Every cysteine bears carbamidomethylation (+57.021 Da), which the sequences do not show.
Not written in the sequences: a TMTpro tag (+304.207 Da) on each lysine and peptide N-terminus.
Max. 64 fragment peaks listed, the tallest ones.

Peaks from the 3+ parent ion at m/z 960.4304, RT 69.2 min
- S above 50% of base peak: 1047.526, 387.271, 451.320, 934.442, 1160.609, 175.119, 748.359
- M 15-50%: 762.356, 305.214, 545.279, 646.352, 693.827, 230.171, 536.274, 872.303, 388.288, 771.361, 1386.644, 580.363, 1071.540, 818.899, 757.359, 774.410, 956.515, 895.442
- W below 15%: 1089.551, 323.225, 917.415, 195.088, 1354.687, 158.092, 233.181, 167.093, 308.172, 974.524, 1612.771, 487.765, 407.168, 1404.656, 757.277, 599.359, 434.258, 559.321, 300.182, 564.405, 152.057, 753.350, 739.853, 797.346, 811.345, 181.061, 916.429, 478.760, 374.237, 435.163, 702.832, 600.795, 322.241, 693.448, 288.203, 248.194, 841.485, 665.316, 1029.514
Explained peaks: y1 +R (175.119), y2 +L (288.203), y3 +V (387.271), y5 +GD (559.321), y6 +S (646.352), y7 +Q (774.410), y8 +C (934.442), y9 +I (1047.526), y10 +L (1160.609), y12 +GH (1354.687), y14 +EE (1612.771), y1-17 (158.092), y8-18 (916.429), y8-17 (917.415), y9-18 (1029.514), b11-98^2+ (811.345), internal-GHL (308.172), intact tag (305.214)
Candidate: S[+79.9663]RS[+79.9663]IEDDEEGHLICQSGDVLR 0.98
Chemical formula: C105[13C]7H186N32[15N]2O48P2S | Explained intensity: 42% | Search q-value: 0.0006 | Protein's organism: Mus musculus | Order not shown by the fragments: S1-D7, G10-H11, G17-D18

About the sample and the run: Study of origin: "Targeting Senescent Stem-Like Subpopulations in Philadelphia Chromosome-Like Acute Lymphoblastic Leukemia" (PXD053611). Source organism: Mus musculus. Experimental condition: run type: fraction series; material: leukemia cells from xenograft; health: CRLF2-rearranged Ph-like B-cell acute lymphoblastic leukemia; treatment: ruxolitinib in vivo; extract: TiO2 phosphopeptide enrichment; mixed channels: ruxolitinib 0, 3, 7, 28, 56 days in two xenograft models; fraction: 6. The digestion used trypsin. Fragment spectra were generated by HCD and measured on Q Exactive HF.